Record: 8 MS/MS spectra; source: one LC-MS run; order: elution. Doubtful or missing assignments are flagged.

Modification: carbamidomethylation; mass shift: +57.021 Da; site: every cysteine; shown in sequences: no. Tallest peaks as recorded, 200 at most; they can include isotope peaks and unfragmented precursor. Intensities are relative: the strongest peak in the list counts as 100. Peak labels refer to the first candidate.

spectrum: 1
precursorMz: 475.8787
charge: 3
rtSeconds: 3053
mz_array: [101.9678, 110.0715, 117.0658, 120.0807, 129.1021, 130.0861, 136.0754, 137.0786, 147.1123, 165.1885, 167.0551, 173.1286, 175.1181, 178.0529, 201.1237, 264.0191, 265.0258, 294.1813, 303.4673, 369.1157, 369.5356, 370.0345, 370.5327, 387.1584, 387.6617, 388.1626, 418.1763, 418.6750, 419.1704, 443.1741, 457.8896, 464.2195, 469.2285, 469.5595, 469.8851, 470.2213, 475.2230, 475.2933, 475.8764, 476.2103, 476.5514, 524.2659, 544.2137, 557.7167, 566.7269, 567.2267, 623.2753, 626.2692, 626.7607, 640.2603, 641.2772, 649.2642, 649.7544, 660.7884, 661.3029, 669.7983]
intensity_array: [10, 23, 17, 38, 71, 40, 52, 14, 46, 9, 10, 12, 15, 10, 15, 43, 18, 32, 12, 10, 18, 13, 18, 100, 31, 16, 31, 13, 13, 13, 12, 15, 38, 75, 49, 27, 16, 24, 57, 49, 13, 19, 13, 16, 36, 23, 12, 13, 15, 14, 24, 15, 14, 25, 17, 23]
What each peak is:
* 117.0658 = a2
* 120.0807 = Imm-F
* 129.1021 = y1-H2O
* 130.0861 = y1-NH3
* 136.0754 = Imm-Y
* 137.0786 = Imm-Y iso1
* 147.1123 = y1
* 294.1813 = y2
* 387.1584 = b7^2
* 387.6617 = b7^2 iso1
* 388.1626 = b7^2 iso2
* 443.1741 = b8-NH3^2
* 475.8764 = p^3
* 476.2103 = p^3 iso1
* 524.2659 = y4
* 557.7167 = b10-H2O^2
* 566.7269 = b10^2
* 567.2267 = b10^2 iso1
* 640.2603 = b11^2
* 641.2772 = y10^2
* 660.7884 = y11-H2O^2
* 669.7983 = y11^2
Top hit: SGYGLEKETEFK with a calcium ion in place of two protons (+37.947 Da) (unlocalised) [probable, 90%]
Organism: Bacillus atrophaeus

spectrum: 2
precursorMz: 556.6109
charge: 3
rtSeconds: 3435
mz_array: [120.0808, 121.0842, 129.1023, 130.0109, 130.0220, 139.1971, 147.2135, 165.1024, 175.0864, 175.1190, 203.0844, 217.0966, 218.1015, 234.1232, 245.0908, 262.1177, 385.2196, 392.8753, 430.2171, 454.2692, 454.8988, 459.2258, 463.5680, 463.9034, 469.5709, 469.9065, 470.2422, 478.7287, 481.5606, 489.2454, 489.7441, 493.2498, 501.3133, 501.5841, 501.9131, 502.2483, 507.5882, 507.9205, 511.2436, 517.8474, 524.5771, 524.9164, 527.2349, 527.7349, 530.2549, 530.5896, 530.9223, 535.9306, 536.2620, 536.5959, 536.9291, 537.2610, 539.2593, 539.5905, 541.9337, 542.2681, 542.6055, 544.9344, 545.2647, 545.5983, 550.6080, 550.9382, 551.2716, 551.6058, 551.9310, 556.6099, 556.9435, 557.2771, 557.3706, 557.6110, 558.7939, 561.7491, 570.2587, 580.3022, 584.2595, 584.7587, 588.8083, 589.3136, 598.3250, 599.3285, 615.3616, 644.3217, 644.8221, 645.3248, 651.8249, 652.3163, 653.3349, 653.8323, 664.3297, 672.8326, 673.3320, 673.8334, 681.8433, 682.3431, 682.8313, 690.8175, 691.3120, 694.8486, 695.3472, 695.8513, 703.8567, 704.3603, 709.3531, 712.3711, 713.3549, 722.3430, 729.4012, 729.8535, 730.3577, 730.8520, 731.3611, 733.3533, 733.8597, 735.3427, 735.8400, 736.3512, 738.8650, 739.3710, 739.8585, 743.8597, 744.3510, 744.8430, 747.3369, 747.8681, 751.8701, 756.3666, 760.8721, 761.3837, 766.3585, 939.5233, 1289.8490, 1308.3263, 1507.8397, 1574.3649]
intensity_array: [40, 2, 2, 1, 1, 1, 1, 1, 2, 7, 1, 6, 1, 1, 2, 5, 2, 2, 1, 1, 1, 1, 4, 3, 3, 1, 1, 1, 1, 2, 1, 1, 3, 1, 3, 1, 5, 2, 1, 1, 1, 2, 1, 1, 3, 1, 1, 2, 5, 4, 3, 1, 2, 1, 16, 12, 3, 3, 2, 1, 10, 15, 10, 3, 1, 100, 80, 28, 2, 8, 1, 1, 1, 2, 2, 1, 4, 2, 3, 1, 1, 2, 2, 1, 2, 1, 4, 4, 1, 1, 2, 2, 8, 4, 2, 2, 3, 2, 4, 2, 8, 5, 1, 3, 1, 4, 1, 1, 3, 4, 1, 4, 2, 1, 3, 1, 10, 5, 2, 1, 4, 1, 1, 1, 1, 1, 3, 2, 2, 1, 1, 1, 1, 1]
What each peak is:
* 120.0808 = Imm-F
* 121.0842 = Imm-F iso1
* 175.1190 = y1
* 234.1232 = a2
* 245.0908 = b2-NH3
* 262.1177 = b2
* 385.2196 = y3-NH3
* 469.5709 = y12^3
* 469.9065 = y12^3 iso1
* 470.2422 = y12^3 iso2
* 501.3133 = y4
* 507.5882 = y13^3
* 507.9205 = y13^3 iso1
* 527.2349 = b9^2
* 527.7349 = b9^2 iso1
* 550.6080 = p-H2O^3
* 550.9382 = p-NH3^3
* 551.2716 = p-NH3^3 iso1
* 551.6058 = p-NH3^3 iso2
* 556.6099 = p^3
* 556.9435 = p^3 iso1
* 557.2771 = p^3 iso2
* 557.6110 = p^3 iso3
* 584.2595 = b10^2
* 584.7587 = b10^2 iso1
* 598.3250 = y5-NH3
* 599.3285 = y5-NH3 iso1
* 615.3616 = y5
* 644.3217 = y11-H2O^2
* 644.8221 = y11-NH3^2
* 645.3248 = y11-NH3^2 iso1
* 653.3349 = y11^2
* 653.8323 = y11^2 iso1
* 690.8175 = b12^2
* 694.8486 = y12-H2O^2
* 695.3472 = y12-NH3^2
* 695.8513 = y12-NH3^2 iso1
* 703.8567 = y12^2
* 704.3603 = y12^2 iso1
* 712.3711 = y6-NH3
* 729.4012 = y6
* 751.8701 = y13-H2O^2
* 760.8721 = y13^2
* 939.5233 = y8
Top hit: FNTEAKPLNNVNIR with a calcium ion in place of two protons (+37.947 Da) (unlocalised) [probable, 90%]
Organism: Bacillus atrophaeus

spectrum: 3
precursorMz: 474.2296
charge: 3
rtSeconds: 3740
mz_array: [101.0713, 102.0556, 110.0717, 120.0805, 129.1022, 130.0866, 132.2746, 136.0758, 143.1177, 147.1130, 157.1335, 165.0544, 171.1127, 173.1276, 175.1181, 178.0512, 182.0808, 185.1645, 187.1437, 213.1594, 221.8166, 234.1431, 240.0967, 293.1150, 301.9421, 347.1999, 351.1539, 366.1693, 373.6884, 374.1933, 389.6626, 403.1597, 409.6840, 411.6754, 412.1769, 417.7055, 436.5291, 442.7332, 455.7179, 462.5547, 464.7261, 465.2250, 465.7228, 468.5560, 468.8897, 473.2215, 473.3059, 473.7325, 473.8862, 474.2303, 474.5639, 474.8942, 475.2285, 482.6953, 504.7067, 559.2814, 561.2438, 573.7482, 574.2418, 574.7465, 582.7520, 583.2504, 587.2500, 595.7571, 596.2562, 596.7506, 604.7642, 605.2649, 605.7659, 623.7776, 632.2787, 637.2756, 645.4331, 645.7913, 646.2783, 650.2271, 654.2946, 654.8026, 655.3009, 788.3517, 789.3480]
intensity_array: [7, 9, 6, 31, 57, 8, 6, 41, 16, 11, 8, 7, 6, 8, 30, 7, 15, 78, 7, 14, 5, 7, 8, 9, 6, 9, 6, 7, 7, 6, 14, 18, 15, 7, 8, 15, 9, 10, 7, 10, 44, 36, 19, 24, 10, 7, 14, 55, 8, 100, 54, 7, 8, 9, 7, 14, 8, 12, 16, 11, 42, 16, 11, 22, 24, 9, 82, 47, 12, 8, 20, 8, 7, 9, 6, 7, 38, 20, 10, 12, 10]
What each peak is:
* 101.0713 = Imm-Q
* 175.1181 = y1
* 185.1645 = a2
* 213.1594 = b2
* 347.1999 = y3
* 468.5560 = p-NH3^3
* 468.8897 = p-NH3^3 iso1
* 474.2303 = p^3
* 474.5639 = p^3 iso1
* 474.8942 = p^3 iso2
* 475.2285 = p^3 iso3
* 504.7067 = y9^2
* 559.2814 = y5
* 561.2438 = y10^2
* 595.7571 = y11-H2O^2
* 596.2562 = y11-NH3^2
* 604.7642 = y11^2
* 605.2649 = y11^2 iso1
* 605.7659 = y11^2 iso2
* 637.2756 = b6
* 645.7913 = y12-NH3^2
* 654.2946 = y12^2
Top hit: LVSIGEPQPDATR plus a calcium ion in place of two protons (+37.947 Da), site not determined [probable, 90%]
Organism: Bacillus atrophaeus

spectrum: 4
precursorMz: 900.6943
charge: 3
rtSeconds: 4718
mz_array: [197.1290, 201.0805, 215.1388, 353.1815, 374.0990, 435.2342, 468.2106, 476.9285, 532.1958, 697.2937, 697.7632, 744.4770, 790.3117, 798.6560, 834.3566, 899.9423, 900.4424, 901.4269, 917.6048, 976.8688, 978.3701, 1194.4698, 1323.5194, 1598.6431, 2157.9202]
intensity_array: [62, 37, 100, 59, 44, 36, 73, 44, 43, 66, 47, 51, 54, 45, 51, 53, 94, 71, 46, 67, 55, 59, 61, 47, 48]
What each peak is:
* 215.1388 = a2
* 353.1815 = b3-H2O
* 468.2106 = b4-H2O
* 697.2937 = y5
* 697.7632 = y11^2
* 790.3117 = y13^2
* 834.3566 = y6
* 976.8688 = y16^2
* 1194.4698 = y9
* 1323.5194 = y10
Top hit: EIQDM[Oxidation]IEEDGQAEAECHFCNEK at M+2 [probable, 90%]
Bonds covered: 7 of 21; Organism: Bacillus atrophaeus; Residues whose order the peaks leave open: E1-I6, E7-D9, G10-Q11, A14-C16, F18-K22

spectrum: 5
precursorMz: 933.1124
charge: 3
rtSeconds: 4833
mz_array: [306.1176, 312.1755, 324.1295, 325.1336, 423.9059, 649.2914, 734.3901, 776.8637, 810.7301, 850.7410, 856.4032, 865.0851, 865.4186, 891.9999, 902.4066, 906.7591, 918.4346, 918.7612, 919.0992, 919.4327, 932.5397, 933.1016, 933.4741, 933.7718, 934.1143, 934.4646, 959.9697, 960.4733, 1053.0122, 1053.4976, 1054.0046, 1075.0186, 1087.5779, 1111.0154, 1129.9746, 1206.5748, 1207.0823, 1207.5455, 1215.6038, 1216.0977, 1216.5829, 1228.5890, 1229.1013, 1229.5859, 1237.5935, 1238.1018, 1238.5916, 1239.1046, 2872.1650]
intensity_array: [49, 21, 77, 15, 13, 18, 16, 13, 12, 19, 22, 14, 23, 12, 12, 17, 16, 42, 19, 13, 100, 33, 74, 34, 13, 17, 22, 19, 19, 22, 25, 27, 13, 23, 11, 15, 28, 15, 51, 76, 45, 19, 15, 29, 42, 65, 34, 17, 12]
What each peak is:
* 306.1176 = b3-H2O
* 312.1755 = y2
* 324.1295 = b3
* 325.1336 = b3 iso1
* 649.2914 = b6
* 734.3901 = y6
* 776.8637 = b14^2
* 1075.0186 = y20^2
* 1087.5779 = y10
* 1228.5890 = y12-NH3
* 1237.5935 = y23^2
* 1238.1018 = y23^2 iso1
Top hit: GEHPIDGEPLQVIEGTPQGAPVPEHR, carrying a calcium ion in place of two protons (+37.947 Da) at an undetermined site [uncertain, 40%]; alternatively something unlisted [uncertain, 60%]

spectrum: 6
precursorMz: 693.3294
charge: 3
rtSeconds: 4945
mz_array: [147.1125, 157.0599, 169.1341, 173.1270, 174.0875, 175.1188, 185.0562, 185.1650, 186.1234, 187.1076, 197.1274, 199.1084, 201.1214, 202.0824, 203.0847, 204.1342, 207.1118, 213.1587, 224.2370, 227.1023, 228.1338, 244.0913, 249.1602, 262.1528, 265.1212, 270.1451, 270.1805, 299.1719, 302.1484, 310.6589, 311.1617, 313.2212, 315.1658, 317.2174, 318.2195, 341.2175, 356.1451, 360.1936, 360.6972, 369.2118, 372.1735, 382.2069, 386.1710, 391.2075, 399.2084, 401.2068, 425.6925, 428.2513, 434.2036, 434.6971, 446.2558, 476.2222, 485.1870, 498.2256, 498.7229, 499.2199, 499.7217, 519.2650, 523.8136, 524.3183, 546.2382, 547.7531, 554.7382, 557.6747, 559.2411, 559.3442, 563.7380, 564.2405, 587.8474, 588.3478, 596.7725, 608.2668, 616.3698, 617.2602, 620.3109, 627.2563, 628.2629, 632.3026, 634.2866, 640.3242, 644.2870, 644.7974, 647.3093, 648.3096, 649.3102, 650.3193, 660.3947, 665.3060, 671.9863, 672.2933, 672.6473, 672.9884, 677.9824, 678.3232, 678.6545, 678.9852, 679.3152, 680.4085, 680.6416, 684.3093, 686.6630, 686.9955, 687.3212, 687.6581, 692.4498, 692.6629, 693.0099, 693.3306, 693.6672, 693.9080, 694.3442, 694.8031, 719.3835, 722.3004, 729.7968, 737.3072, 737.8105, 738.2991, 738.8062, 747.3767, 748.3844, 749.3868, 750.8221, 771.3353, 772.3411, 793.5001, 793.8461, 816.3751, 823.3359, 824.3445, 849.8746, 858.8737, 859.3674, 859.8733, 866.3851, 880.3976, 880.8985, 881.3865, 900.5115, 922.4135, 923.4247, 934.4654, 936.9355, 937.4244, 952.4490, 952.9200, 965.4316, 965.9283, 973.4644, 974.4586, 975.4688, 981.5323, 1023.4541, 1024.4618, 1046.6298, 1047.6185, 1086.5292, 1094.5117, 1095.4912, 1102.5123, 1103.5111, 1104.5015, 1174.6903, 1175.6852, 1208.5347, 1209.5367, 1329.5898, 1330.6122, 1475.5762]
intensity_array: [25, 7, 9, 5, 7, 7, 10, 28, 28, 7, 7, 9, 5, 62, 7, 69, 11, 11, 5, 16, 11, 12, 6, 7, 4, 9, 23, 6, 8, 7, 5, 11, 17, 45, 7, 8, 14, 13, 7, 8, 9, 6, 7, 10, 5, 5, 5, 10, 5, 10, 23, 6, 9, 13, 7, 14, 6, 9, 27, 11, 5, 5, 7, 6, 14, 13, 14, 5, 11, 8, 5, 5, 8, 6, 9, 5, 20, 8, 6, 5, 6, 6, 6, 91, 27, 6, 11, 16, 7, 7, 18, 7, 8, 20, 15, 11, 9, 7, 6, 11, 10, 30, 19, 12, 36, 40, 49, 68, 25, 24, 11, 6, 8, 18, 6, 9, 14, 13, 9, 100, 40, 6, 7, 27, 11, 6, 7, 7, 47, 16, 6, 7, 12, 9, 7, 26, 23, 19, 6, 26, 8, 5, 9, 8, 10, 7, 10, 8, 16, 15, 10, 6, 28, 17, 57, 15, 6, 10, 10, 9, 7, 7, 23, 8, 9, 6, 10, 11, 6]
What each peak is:
* 147.1125 = y1
* 186.1234 = y2-H2O
* 187.1076 = y2-NH3
* 204.1342 = y2
* 207.1118 = a2
* 317.2174 = y3
* 318.2195 = y3 iso1
* 356.1451 = int PEE
* 386.1710 = b6^2
* 391.2075 = b3
* 425.6925 = b7-H2O^2
* 428.2513 = y4-H2O
* 434.6971 = b7^2
* 446.2558 = y4
* 485.1870 = int PEEE
* 499.2199 = b8^2
* 499.7217 = b8^2 iso1
* 519.2650 = b4
* 554.7382 = b9-H2O^2
* 559.3442 = y5
* 563.7380 = b9^2
* 564.2405 = b9^2 iso1
* 628.2629 = b10^2
* 660.3947 = y6
* 687.3212 = p-H2O^3
* 687.6581 = p-H2O^3 iso1
* 693.3306 = p^3
* 693.6672 = p^3 iso1
* 771.3353 = b6
* 772.3411 = b6 iso1
* 881.3865 = b14^2
Top hit: SFRQEVPEEEYTIELGK + an aluminium ion in place of three protons (+23.958 Da) (site open) [probable, 90%]
Organism: Bacillus atrophaeus

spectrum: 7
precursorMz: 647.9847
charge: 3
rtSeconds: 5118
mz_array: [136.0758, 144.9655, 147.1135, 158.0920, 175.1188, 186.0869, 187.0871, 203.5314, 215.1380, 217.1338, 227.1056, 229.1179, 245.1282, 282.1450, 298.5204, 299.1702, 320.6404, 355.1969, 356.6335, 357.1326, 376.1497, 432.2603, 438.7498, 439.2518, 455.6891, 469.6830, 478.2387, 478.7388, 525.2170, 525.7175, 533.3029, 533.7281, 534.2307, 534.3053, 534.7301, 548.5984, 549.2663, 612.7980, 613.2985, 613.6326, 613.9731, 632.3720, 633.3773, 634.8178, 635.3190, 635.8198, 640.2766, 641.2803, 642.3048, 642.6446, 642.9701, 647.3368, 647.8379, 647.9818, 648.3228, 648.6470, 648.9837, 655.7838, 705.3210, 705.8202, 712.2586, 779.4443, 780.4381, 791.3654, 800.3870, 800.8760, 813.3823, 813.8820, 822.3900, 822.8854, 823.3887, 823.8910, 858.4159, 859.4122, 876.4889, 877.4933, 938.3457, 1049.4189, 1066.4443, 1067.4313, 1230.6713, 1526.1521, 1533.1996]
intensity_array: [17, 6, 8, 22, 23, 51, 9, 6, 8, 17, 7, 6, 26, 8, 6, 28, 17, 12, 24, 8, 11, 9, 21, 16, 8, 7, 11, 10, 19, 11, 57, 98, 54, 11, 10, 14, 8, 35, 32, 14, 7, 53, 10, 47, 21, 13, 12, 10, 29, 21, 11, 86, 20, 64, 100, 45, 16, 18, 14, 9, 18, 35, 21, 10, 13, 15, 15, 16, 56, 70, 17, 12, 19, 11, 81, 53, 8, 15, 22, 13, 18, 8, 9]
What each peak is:
* 136.0758 = Imm-Y
* 158.0920 = a2
* 175.1188 = y1
* 186.0869 = b2
* 217.1338 = int PF-CO
* 245.1282 = int PF
* 282.1450 = b3-NH3
* 299.1702 = b3
* 355.1969 = int PEK
* 432.2603 = y4
* 438.7498 = y8^2
* 439.2518 = y8^2 iso1
* 525.2170 = b9-NH3^2
* 525.7175 = b9-NH3^2 iso1
* 533.3029 = y5
* 533.7281 = b9^2
* 534.2307 = b9^2 iso1
* 534.3053 = y5 iso1
* 534.7301 = b9^2 iso2
* 548.5984 = y14^3
* 632.3720 = y6
* 633.3773 = y6 iso1
* 642.3048 = p-NH3^3
* 642.6446 = p-NH3^3 iso1
* 647.9818 = p^3
* 655.7838 = b11^2
* 705.3210 = b12^2
* 705.8202 = b12^2 iso1
* 712.2586 = b6
* 779.4443 = y7
* 813.3823 = y14-H2O^2
* 813.8820 = y14-H2O^2 iso1
* 822.3900 = y14^2
* 822.8854 = y14^2 iso1
* 823.3887 = y14^2 iso2
* 823.8910 = y14^2 iso3
* 876.4889 = y8
* 877.4933 = y8 iso1
* 938.3457 = b8
* 1049.4189 = b9-NH3
* 1066.4443 = b9
* 1230.6713 = y11
Top hit: NAIPYDPEKPFVTSGIR with a calcium ion in place of two protons (+37.947 Da); the site is not settled [probable, 90%]
Organism: Bacillus atrophaeus

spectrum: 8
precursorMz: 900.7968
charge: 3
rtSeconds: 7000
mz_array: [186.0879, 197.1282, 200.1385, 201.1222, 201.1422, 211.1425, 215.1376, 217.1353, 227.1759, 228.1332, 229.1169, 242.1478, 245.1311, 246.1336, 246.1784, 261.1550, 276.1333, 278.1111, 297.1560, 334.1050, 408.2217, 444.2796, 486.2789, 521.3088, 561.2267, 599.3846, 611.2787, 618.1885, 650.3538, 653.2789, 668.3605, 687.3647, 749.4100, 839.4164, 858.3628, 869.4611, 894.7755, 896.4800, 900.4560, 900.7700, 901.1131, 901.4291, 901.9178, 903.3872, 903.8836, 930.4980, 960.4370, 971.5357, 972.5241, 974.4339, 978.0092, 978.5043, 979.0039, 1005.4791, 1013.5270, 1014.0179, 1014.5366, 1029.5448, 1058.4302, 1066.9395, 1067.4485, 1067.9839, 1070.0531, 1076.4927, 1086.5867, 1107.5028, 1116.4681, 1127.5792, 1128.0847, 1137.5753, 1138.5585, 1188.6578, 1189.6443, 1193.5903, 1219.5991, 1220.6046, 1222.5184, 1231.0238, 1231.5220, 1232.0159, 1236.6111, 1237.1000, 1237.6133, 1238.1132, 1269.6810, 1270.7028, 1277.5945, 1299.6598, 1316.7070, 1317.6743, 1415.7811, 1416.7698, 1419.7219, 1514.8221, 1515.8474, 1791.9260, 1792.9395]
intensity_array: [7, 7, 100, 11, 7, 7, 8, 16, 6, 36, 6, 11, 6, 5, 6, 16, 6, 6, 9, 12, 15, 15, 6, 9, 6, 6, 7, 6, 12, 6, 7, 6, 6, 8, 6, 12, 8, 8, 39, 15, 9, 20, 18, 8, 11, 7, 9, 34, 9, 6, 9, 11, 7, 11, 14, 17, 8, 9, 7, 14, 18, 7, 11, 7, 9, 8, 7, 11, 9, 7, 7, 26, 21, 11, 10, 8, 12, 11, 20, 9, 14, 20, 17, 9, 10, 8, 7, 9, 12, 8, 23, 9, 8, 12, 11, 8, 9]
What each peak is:
* 200.1385 = a2
* 201.1422 = a2 iso1
* 228.1332 = b2
* 261.1550 = y2
* 297.1560 = b3-H2O
* 334.1050 = int SMD
* 408.2217 = y3
* 521.3088 = y4
* 561.2267 = b5
* 650.3538 = y5
* 668.3605 = int PDKVVE
* 749.4100 = y6
* 894.7755 = p-NH3^3
* 896.4800 = y15^2
* 900.4560 = p^3
* 978.0092 = y16^2
* 978.5043 = y16^2 iso1
* 979.0039 = y16^2 iso2
* 1013.5270 = y17^2
* 1070.0531 = y18^2
* 1127.5792 = y19^2
* 1128.0847 = y19^2 iso1
* 1137.5753 = b20-H2O^2
* 1188.6578 = y10
* 1236.6111 = y21^2
* 1316.7070 = y11
* 1415.7811 = y12
* 1514.8221 = y13
* 1791.9260 = y15
* 1792.9395 = y15 iso1
Top hit: NISMDIAYNYVVQPDKVVELFNK at M+1 [secure, 99%]
Bonds covered: 15 of 22; Organism: Bacillus atrophaeus; Residues whose order the peaks leave open: N1-I2, S3-M4, N9-Y10, P14-V17, N22-K23

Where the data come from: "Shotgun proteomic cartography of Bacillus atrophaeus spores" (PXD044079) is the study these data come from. This sample is of Bacillus atrophaeus ATCC 9372 origin. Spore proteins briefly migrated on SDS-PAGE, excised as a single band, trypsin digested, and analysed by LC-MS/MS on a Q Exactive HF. Conditions of this sample: strain: ATCC 9372; material: spores; extract: SDS-PAGE single band, trypsin digest. Proteolysis: trypsin. Instrument: Q Exactive HF.